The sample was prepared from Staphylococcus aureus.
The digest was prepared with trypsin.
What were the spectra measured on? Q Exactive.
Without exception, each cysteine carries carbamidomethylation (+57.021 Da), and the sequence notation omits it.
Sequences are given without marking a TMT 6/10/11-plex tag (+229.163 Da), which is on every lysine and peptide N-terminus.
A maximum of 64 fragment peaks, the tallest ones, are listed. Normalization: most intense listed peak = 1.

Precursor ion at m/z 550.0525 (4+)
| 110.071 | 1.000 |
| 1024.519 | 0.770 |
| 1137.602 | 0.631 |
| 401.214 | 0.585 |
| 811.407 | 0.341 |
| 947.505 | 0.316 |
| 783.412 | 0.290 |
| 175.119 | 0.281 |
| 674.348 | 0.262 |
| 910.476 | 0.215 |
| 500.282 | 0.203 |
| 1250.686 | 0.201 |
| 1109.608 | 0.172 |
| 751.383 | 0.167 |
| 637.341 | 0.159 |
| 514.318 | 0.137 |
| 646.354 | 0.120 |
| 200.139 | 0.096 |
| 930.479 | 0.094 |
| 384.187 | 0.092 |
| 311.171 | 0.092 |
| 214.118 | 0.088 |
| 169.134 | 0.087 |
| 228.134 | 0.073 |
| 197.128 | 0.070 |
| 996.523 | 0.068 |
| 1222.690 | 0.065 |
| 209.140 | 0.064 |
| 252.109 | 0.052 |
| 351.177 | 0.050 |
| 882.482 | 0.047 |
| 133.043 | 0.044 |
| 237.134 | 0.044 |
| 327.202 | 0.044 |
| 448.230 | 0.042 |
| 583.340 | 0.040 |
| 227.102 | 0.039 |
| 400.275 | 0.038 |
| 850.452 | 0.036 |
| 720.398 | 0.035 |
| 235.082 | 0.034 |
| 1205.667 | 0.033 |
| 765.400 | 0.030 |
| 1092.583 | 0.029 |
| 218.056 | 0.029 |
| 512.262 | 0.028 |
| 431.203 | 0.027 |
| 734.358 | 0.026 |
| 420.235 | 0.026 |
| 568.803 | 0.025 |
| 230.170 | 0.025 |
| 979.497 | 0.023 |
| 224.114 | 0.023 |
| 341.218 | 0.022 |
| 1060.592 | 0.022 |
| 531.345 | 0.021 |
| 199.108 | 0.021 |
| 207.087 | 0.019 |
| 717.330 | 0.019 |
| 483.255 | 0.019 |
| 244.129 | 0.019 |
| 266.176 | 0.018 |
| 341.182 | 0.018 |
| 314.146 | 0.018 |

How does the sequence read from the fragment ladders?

Precursor m/z 550.0525 at 4+ works out to 2196.181 Da neutral mass.

Take water plus a proton (19.018) as the start and read the y series from the C-terminus:
y1 175.119: +156.101 = R
y3 401.214: +226.095 = perhaps E + P (order unknown)
y4 500.282: +99.068 = V
y5 637.341: +137.059 = H
y6 751.383: +114.042 = N
y7 850.452: +99.069 = V
y8 947.505: +97.053 = P
y9 1060.592: +113.087 = L/I
Taking the last y ion from MH+ leaves 1136.60 = a gap, not read here

b series, N-terminal end first, starting from the mass of a proton (1.007):
b2 400.275: +399.268 = perhaps A + V, or G + L/I, after taking off the terminal +229.16 (order unknown)
b3 514.318: +114.043 = N
b4 674.348: +160.030 = C(+57.02)
b5 811.407: +137.059 = H
b6 910.476: +99.069 = V
b7 1024.519: +114.043 = N
b8 1137.602: +113.083 = L/I
b9 1250.686: +113.084 = L/I

That gives [399.268 Da]NCHVNLLPVNHV[226.095 Da]R; these steps do not settle the rest. I and L are not distinguished.

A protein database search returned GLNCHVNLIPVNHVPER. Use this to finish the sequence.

399.268 = [TMT6plex]-GL (calculated 399.268)
226.095 = PE (calculated 226.095)
Whole peptide: calculated 2196.179 Da, measured 2196.181.

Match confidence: 99%
Fragment matches:
- 110.071: H immonium
- 133.043: C(cam) immonium
- 169.134: int(PV-CO)
- 175.119: y1
- 197.128: int(PV)
- 199.108: int(PE-CO)
- 200.139: int(LN-CO)
- 209.140: int(HV-CO)
- 214.118: int(VN)
- 224.114: int(NH-CO)
- 227.102: int(PE)
- 228.134: int(LN)
- 230.170: cleaved tag
- 237.134: int(HV)
- 252.109: int(NH)
- 311.171: int(PVN)
- 327.202: int(VNL)
- 341.218: int(NLI)
- 351.177: int(HVN)
- 384.187: y3-NH3
- 400.275: b2
- 401.214: y3
- 448.230: int(PVNH)
- 483.255: y4-NH3
- 500.282: y4
- 514.318: b3
- 637.341: y5
- 646.354: a4
- 674.348: b4
- 734.358: y6-NH3
- 751.383: y6
- 783.412: a5
- 811.407: b5
- 850.452: y7
- 882.482: a6
- 910.476: b6
- 930.479: y8-NH3
- 947.505: y8
- 996.523: a7
- 1024.519: b7
- 1060.592: y9
- 1109.608: a8
- 1137.602: b8
- 1222.690: a9
- 1250.686: b9